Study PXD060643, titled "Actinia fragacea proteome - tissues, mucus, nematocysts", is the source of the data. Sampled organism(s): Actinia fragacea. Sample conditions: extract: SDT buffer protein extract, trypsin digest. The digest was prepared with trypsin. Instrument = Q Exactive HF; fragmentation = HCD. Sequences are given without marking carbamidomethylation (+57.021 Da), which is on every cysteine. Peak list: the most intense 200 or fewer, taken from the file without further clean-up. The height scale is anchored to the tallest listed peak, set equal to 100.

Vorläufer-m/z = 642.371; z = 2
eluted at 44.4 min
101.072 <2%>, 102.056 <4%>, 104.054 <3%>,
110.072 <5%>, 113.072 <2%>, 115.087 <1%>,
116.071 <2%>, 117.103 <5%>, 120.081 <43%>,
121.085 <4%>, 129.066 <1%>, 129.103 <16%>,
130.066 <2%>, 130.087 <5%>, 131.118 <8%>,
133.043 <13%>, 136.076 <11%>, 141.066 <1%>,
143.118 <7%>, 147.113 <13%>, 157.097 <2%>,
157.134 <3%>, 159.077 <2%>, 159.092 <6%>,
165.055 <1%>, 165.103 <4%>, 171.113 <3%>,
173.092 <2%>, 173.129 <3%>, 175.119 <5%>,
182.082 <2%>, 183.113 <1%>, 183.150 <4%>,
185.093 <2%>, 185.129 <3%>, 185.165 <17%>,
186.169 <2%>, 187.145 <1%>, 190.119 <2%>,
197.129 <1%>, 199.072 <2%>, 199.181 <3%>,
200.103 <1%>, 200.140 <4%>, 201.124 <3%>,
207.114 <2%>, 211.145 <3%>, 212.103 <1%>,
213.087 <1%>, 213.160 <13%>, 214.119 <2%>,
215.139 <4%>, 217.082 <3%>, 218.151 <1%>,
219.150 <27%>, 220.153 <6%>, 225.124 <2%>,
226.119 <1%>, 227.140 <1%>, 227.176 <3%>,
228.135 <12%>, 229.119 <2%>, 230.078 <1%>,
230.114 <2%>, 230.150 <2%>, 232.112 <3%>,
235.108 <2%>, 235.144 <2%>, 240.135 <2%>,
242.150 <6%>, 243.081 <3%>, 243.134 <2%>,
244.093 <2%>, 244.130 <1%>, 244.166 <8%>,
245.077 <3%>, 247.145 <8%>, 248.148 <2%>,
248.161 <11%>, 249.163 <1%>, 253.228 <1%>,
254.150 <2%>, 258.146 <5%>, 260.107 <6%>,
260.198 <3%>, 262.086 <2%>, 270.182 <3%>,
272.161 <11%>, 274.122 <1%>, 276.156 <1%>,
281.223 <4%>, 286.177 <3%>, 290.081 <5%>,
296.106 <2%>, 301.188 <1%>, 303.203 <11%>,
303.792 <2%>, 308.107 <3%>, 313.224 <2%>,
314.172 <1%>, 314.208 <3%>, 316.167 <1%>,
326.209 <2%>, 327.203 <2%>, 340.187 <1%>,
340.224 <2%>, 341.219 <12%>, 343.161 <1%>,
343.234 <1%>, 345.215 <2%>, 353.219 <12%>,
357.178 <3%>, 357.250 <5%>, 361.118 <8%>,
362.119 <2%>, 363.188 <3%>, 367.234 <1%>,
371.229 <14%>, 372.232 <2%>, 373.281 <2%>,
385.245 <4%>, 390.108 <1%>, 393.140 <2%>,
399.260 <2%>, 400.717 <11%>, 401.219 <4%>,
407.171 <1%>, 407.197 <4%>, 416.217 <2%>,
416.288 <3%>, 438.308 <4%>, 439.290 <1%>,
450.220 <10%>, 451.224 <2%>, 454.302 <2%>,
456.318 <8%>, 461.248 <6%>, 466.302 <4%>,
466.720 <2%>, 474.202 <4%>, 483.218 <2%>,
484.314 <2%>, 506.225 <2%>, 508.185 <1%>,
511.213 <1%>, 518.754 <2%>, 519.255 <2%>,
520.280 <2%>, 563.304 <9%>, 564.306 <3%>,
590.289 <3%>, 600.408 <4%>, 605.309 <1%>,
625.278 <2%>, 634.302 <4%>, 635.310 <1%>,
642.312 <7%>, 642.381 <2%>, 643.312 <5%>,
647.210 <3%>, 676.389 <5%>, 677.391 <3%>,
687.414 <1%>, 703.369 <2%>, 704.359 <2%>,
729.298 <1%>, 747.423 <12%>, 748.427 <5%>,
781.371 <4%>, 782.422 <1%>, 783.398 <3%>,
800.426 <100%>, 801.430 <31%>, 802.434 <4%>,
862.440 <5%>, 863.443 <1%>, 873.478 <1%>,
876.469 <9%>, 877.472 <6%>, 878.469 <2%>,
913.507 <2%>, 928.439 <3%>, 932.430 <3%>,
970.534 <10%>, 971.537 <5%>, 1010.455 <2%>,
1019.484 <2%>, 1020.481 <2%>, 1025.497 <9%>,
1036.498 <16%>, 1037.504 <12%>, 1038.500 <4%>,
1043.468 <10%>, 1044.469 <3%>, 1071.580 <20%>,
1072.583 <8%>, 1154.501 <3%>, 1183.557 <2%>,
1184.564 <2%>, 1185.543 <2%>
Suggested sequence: VLTGIPLETGQR
ID confidence: confident
PTMs: none | Elemental formula: C56H98N16O18 | Theoretical neutral mass: 1282.7245 Da | From protein: COP9 signalosome complex subunit 4 (LOC116290742, A0A6P8HM42) | Observed mass: 1282.727 Da
Fragment matches: 800.426 y7, 801.430 y7 isotope, 1071.580 y10, 185.165 a2, 371.229 b4, 213.160 b2, 353.219 b4-H2O, 400.717 y7^2+, 272.161 internal LTG, 970.534 y9, 1072.583 y10 isotope, 456.318 a5, 461.248 y4, 175.119 y1, 971.537 y9 isotope, 802.434 y7 2nd isotope, 102.056 Imm-E, 466.302 b5-H2O, 401.219 y7^2+ isotope, 385.245 internal LTGI, 590.289 y5, 314.208 b3, 783.398 y7-NH3, 101.072 Imm-Q, 254.150 internal LTG-H2O, 913.507 y8, 484.314 b5, 372.232 b4 isotope, 186.169 a2 isotope, 703.369 y6, 343.234 a4, 782.422 y7-H2O, 340.187 internal PLE
Likely also present: VCYDNIIMEK, charge 2, m/z 642.80; its peaks: 147.113 y1, 260.107 b2, 276.156 y2, 407.197 y3, 520.280 y4, 862.440 y7, 1025.497 y8